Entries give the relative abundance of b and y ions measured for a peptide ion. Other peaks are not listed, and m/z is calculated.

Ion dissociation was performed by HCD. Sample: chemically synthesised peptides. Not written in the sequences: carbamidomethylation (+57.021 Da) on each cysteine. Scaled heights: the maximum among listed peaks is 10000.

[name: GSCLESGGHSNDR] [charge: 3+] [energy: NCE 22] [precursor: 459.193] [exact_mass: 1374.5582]
* 145.061  1318 = b2
* 175.119  411 = y1
* 305.091  1421 = b3
* 314.644  89 = y5^2
* 343.154  73 = y6^2
* 371.665  786 = y7^2
* 415.181  3386 = y8^2
* 418.175  270 = b4
* 443.180  86 = b9^2
* 479.702  6626 = y9^2
* 491.221  551 = y4
* 536.244  10000 = y10^2
* 547.218  88 = b5
* 616.260  8989 = y11^2
* 685.301  87 = y6
* 742.323  138 = y7
* 829.355  629 = y8
* 958.397  342 = y9
END

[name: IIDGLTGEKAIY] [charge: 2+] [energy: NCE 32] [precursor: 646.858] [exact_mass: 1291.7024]
* 182.081  10000 = y1
* 227.175  4912 = b2
* 295.165  2610 = y2
* 342.202  1337 = b3
* 399.224  2761 = b4
* 494.297  2534 = y4
* 512.308  1007 = b5
* 680.361  2108 = y6
* 781.409  4160 = y7
* 799.420  1104 = b8
* 894.493  965 = y8
* 951.515  1875 = y9
* 998.552  8926 = b10
* 1066.542  6743 = y10
* 1111.636  1829 = b11
END

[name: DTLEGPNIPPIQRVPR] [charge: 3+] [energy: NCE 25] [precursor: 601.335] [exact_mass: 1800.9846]
* 175.119  37 = y1
* 217.082  956 = b2
* 272.172  42 = y2
* 330.166  644 = b3
* 371.240  23 = y3
* 433.272  103 = y7^2
* 459.209  766 = b4
* 481.798  2808 = y8^2
* 516.230  345 = b5
* 538.340  324 = y9^2
* 643.888  4299 = y11^2
* 672.399  10000 = y12^2
* 736.920  5420 = y13^2
* 793.462  1632 = y14^2
* 840.410  160 = b8
* 962.589  39 = y8
END

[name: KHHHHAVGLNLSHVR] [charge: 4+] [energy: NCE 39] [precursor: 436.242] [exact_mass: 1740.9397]
* 175.119  6895 = y1
* 206.127  2302 = y3^2
* 249.643  1220 = y4^2
* 266.161  1287 = b2
* 274.187  3862 = y2
* 306.185  198 = y5^2
* 339.173  161 = b5^2
* 374.691  917 = b6^2
* 403.220  937 = b3
* 411.246  6250 = y3
* 415.564  234 = b11^3
* 424.225  723 = b7^2
* 447.250  177 = y12^3
* 452.736  1669 = b8^2
* 490.260  203 = b13^3
* 498.278  10000 = y4
* 509.278  1046 = b9^2
* 540.279  229 = b4
* 566.300  1051 = b10^2
* 611.362  2288 = y5
* 677.338  236 = b5
* 725.405  3027 = y6
* 748.375  206 = b6
* 838.489  278 = y7
* 895.511  2537 = y8
* 904.465  226 = b8
* 994.579  790 = y9
* 1065.616  233 = y10
END

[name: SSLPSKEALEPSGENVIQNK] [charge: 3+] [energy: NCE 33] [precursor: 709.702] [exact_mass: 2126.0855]
* 147.113  828 = y1
* 261.156  2817 = y2
* 301.187  187 = y5^2
* 389.214  3118 = y3
* 451.241  334 = y8^2
* 502.298  4277 = y4
* 543.283  10000 = y10^2
* 601.367  986 = y5
* 715.410  2104 = y6
* 729.378  215 = b7
* 813.404  163 = b16^2
* 844.452  710 = y7
* 901.474  3167 = y8
* 988.506  3984 = y9
* 1042.542  2578 = b10
* 1085.559  9077 = y10
* 1398.722  220 = y13
END